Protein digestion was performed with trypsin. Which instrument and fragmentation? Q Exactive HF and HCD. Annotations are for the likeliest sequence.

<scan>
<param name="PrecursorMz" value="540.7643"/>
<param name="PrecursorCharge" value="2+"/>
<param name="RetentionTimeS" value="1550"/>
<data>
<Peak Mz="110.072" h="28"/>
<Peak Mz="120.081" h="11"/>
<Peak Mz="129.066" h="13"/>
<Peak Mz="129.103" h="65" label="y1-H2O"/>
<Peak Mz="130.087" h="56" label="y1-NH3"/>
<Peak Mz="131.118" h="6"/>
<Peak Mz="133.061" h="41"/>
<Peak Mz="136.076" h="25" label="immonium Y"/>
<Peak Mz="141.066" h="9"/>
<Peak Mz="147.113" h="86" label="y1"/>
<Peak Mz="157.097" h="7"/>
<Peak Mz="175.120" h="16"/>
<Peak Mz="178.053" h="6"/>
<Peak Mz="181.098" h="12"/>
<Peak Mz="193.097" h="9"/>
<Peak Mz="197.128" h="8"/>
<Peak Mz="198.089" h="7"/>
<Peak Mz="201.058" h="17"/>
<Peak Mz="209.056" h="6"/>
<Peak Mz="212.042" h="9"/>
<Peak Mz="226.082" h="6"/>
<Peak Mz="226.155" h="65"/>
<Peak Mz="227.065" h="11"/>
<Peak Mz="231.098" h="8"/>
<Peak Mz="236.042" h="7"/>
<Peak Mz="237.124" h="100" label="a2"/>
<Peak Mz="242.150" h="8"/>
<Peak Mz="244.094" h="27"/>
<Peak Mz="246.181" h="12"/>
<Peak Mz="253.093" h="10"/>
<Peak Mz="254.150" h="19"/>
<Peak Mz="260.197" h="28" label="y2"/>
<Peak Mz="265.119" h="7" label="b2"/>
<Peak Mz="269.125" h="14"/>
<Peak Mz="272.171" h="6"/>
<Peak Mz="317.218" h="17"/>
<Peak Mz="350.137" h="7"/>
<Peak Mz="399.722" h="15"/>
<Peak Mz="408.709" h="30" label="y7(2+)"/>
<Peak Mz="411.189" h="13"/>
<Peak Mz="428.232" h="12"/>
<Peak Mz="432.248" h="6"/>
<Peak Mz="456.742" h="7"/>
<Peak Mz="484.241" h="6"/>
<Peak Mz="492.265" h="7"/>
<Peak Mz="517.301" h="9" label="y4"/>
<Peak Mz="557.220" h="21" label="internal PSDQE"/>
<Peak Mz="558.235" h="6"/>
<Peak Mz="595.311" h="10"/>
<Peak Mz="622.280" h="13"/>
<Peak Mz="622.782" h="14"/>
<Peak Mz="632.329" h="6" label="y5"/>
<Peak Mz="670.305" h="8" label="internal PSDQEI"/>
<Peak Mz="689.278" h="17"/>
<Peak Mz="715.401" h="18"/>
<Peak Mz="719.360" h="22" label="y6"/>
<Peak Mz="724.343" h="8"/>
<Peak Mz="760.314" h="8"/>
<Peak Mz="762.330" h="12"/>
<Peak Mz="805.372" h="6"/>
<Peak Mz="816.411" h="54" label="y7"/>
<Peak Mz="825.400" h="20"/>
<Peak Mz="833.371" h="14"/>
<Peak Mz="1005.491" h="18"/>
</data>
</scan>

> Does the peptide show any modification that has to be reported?
No.

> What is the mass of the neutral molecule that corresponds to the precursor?
By the relation M = (m/z − 1.00728) × 2, M is 1079.514 Da.

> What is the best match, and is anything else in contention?
TYPSDQEIK (confidence 99%)

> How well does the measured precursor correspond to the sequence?
Error +0.5 ppm vs. calculated m/z 540.7640.

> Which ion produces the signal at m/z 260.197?
Peak m/z 260.197 -> y2: the last 2 residues (IK), charge 1+.